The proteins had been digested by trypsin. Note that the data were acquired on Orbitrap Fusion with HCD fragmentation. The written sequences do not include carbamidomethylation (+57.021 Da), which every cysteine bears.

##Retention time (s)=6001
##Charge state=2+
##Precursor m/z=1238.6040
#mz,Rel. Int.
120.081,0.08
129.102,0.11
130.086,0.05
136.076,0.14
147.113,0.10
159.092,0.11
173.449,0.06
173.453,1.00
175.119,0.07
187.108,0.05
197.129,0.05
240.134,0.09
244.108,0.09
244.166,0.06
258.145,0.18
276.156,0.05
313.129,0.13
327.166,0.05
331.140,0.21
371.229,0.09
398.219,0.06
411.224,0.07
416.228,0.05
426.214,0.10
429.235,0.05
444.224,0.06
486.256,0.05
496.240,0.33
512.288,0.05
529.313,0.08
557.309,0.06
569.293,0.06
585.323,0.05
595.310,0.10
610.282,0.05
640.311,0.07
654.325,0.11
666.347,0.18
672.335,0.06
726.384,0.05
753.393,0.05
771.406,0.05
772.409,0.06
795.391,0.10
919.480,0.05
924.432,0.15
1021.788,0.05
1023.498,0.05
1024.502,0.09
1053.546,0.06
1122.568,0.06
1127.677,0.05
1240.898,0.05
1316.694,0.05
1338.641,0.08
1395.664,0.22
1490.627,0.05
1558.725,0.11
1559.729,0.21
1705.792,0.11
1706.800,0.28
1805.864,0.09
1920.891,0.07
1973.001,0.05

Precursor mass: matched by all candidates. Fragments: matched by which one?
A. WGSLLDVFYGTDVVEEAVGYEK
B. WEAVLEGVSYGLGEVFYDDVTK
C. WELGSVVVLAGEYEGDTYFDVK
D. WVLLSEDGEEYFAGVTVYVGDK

The answer is A. Looking at matched b and y ions, we get 19 for A, 1 for B, 6 for C and 1 for D.

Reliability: confident
Fragment ions: 496.240 (y4), 1395.664 (y13), 1559.729 (y14 isotope), 331.140 (b3), 666.347 (y6), 258.145 (y2-H2O), 924.432 (y8), 136.076 (Imm-Y), 313.129 (b3-H2O), 1558.725 (y14), 129.102 (y1-H2O), 1705.792 (y15), 159.092 (Imm-W), 654.325 (b6-H2O), 595.310 (y5), 147.113 (y1), 795.391 (y7), 426.214 (b4-H2O), 244.108 (b2), 371.229 (GSLL internal), 120.081 (Imm-F), 529.313 (a5), 1338.641 (y12), 557.309 (b5), 444.224 (b4), 672.335 (b6), 1122.568 (y10), 429.235 (SLLD internal), 130.086 (y1-NH3), 771.406 (b7), 1023.498 (y9), 276.156 (y2), 416.228 (a4), 753.393 (b7-H2O)